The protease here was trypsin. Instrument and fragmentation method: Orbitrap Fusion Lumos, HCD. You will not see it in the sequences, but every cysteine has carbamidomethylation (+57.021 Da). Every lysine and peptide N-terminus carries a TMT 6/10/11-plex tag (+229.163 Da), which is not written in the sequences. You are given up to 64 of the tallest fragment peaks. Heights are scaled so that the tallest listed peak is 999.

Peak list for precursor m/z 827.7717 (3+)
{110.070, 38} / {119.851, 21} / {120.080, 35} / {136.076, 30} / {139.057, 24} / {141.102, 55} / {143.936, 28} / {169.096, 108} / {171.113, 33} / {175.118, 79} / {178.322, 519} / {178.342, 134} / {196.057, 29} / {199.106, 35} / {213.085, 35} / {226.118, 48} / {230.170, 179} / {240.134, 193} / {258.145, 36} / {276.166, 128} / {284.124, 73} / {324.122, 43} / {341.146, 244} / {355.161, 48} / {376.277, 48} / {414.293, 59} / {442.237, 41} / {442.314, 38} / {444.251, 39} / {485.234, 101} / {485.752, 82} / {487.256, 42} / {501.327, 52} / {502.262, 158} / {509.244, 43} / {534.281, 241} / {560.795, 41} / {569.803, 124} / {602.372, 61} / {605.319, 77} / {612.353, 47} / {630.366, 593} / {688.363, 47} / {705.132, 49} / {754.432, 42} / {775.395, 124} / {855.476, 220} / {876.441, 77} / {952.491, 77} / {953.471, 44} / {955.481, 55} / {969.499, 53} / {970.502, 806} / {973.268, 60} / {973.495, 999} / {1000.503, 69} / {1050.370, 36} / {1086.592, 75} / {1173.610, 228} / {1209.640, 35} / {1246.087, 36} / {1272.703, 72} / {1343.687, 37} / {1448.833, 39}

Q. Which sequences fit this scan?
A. LASEPQDPAAVSLPTSSVPETR, 0.99

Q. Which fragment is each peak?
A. 175.118 (y1), 276.166 (y2), 502.262 (y4), 688.363 (y6), 775.395 (y7), 876.441 (y8), 973.495 (y9), 487.256 (y9^2), 1086.592 (y10), 1173.610 (y11), 414.293 (b2), 501.327 (b3), 630.366 (b4), 855.476 (b6), 970.502 (b7), 1209.640 (b10), 485.234 (y4-17), 955.481 (y9-18), 612.353 (b4-18), 952.491 (b7-18), 953.471 (b7-17), 602.372 (a4), 141.102 (int(PA-28)), 169.096 (int(PA)), 171.113 (int(AV)), 199.106 (int(PT)), 226.118 (int(PQ)), 240.134 (int(PAA)), 258.145 (int(AVS)), 284.124 (int(DPA)), 341.146 (int(PQD)), 355.161 (int(EPQ)), 230.170 (cleaved tag)

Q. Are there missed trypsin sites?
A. It has none.

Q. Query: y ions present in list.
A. y1, y2, y4, y6, y7, y8, y9, y10 and y11.

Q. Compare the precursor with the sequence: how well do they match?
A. The calculated value is m/z 827.7727, and the resulting error is -1.2 ppm.